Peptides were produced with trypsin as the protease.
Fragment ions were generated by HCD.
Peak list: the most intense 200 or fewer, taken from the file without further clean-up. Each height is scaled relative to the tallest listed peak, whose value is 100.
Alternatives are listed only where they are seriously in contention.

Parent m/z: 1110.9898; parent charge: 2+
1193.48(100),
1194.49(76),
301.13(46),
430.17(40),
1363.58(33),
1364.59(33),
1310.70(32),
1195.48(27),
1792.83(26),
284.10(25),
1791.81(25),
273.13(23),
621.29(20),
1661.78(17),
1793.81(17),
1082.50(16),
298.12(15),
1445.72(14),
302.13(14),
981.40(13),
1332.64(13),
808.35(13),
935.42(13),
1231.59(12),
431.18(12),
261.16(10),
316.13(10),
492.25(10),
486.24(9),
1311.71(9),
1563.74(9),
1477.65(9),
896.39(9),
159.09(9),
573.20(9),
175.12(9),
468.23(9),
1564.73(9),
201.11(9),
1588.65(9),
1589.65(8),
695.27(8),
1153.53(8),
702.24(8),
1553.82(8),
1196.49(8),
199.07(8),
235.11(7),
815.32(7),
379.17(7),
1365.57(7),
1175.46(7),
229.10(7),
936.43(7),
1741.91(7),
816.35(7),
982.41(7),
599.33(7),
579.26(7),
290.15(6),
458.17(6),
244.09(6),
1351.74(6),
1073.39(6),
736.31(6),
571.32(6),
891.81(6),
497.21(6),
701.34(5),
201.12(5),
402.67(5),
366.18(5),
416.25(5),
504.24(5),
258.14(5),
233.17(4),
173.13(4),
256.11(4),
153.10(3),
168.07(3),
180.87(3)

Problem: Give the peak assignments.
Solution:
159.09: imm W
173.13: int(SI-CO)
201.11: int(PM-CO)
201.12: int(SI)
229.10: int(PM)
258.14: y2-H2O
273.13: a2
284.10: b2-NH3
298.12: int(PMS-H2O)
301.13: b2
302.13: b2 iso1
316.13: int(PMS)
379.17: y3
430.17: b3
431.18: b3 iso1
458.17: int(PDMN)
486.24: int(PMSIG)
492.25: y4
573.20: int(PDMND)
621.29: y5
702.24: int(PDMNDE)
736.31: y6
896.39: y16(2+)
981.40: y8
982.41: y8 iso1
1175.46: y10-H2O
1193.48: y10
1194.49: y10 iso1
1363.58: y12
1364.59: y12 iso1
1791.81: y16
1792.83: y16 iso1

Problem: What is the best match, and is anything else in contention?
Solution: NWEPMSIGIPDMNDEICEK
Posterior probability: 0.99
Runners-up: none